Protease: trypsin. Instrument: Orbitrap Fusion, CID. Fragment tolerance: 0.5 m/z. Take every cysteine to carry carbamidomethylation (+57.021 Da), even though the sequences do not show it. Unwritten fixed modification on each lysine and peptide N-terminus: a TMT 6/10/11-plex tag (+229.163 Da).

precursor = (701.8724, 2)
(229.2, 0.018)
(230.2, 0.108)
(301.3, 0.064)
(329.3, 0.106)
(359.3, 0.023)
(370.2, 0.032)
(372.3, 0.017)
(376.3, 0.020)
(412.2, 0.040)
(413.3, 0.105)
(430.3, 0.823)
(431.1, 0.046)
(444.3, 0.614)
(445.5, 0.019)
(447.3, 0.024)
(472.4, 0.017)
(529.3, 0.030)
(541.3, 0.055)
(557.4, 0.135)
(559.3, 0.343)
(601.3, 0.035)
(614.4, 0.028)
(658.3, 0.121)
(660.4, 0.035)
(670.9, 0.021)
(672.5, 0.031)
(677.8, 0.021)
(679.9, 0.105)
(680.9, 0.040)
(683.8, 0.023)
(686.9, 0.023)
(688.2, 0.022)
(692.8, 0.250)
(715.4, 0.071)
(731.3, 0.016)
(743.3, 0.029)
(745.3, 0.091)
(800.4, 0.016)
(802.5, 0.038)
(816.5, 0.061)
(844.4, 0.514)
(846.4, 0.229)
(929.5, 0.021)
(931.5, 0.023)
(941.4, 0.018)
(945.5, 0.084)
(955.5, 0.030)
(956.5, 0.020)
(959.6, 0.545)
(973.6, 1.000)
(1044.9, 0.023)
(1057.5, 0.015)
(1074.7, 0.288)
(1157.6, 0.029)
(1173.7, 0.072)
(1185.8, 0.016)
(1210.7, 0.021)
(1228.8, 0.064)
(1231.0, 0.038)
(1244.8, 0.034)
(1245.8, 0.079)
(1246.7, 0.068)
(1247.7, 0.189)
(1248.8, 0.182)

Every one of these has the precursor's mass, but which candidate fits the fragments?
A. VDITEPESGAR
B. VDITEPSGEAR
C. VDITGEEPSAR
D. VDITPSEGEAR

Result: C, VDITGEEPSAR.

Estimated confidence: near certain
Assignments: y4 (430.3), y5 (559.3), y7 (745.3), y8 (846.4), y9 (959.6), y10 (1074.7), b1 (329.3), b2 (444.3), b3 (557.4), b4 (658.3), b5 (715.4), b6 (844.4), b7 (973.6), b9 (1157.6), b10 (1228.8), y2-NH3 (229.2), y4-H2O (412.2), y4-NH3 (413.3), y5-H2O (541.3), y10-NH3 (1057.5), b7-H2O (955.5), b10-H2O (1210.7), a1 (301.3), a6 (816.5), a7 (945.5), p-H2O 2+ (692.8), y4 iso1 (431.1), b2 iso1 (445.5)